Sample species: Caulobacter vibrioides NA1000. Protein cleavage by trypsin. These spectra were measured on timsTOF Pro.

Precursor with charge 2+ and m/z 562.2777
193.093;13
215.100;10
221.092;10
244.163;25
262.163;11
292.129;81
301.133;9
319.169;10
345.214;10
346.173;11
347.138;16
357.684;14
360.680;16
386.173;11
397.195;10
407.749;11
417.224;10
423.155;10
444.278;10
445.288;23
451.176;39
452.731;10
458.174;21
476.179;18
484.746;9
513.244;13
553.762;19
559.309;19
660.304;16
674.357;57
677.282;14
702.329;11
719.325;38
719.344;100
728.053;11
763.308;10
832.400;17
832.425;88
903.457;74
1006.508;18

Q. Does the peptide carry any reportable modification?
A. Yes (carbamidomethylation on C5).

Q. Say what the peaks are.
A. 244.163 y2 +PK, 345.214 y3 +T, 444.278 y4 +V, 559.309 y5 +D, 719.344 y6 +C[+57.0215], 832.425 y7 +L, 903.457 y8 +A, 221.092 b2 +GY, 292.129 b3 +A, 193.093 a2, 553.762 p-NH3^2, 476.179 internal C[+57.0215]DVT

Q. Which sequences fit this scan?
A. GYALC[+57.0215]DVTPK - 99%

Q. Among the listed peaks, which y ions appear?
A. y2, y3, y4, y5, y6, y7 and y8.